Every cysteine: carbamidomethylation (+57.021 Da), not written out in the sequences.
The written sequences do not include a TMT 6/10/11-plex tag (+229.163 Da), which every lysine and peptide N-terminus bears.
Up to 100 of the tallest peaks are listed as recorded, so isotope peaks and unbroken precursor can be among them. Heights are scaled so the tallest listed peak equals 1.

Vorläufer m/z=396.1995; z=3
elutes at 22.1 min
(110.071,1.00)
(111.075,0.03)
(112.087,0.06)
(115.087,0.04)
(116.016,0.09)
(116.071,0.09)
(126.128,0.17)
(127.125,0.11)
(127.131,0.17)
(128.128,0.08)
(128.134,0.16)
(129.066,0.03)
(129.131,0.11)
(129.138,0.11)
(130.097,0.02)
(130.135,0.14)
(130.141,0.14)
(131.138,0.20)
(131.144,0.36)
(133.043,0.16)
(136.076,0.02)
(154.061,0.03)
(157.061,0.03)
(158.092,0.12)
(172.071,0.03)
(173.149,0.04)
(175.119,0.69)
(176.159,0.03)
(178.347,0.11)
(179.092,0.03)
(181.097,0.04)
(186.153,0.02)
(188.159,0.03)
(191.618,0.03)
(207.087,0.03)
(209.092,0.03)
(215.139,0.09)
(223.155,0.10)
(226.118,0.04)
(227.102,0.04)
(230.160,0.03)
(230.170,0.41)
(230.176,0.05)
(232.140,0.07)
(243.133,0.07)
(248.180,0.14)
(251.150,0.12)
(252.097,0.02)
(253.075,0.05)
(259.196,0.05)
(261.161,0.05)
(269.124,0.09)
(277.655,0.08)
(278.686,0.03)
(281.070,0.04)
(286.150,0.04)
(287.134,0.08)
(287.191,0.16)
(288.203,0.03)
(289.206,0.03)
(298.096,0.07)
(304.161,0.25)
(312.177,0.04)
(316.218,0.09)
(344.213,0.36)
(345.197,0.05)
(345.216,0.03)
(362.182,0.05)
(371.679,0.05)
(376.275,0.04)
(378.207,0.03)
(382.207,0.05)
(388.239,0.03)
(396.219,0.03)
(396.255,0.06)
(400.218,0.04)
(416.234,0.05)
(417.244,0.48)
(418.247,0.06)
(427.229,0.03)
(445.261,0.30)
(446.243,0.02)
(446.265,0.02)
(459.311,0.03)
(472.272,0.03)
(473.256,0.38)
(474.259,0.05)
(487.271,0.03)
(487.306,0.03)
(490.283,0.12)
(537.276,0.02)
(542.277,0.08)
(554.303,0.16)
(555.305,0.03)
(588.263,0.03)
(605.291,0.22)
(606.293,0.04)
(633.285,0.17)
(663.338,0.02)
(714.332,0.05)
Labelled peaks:
175.119: y1 +R
304.161: y2 +E
417.244: y3 +L
554.303: y4 +H
277.655: y4^2
714.332: y5 +C
344.213: b1 +N
473.256: b2 +E
633.285: b3 +C
158.092: y1-17
286.150: y2-18
287.134: y2-17
400.218: y3-17
537.276: y4-17
316.218: a1
445.261: a2
605.291: a3
215.139: internal LE-28
223.155: internal HL-28
243.133: internal LE
251.150: internal HL
298.096: internal CH
110.071: Imm-H
112.087: Imm-R-17
133.043: Imm-C(cam)
230.170: whole tag
126.128: reporter ion
127.125: reporter ion
127.131: reporter ion
128.128: reporter ion
128.134: reporter ion
129.131: reporter ion
129.138: reporter ion
130.135: reporter ion
130.141: reporter ion
131.138: reporter ion
131.144: reporter ion
111.075: Imm-H+i
345.216: b1+i
418.247: y3+i
446.265: a2+i
474.259: b2+i
555.305: y4+i
606.293: a3+i
Peptide candidates:
1. NECHLER - 99%
Monoisotopic mass: 1185.5763 Da | Intensity explained: 75% | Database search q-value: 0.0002 | Taxon: Mus musculus | Observed mass: 1185.577 Da | Residues the ladder does not order: none

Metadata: The study's record names Homo sapiens and Mus musculus. Sample conditions: material: patient-derived xenograft tumor; clinical group: ER-positive breast cancer; fraction: 05. Protein cleavage by trypsin. Fragmentation by HCD; spectra measured on LTQ Orbitrap.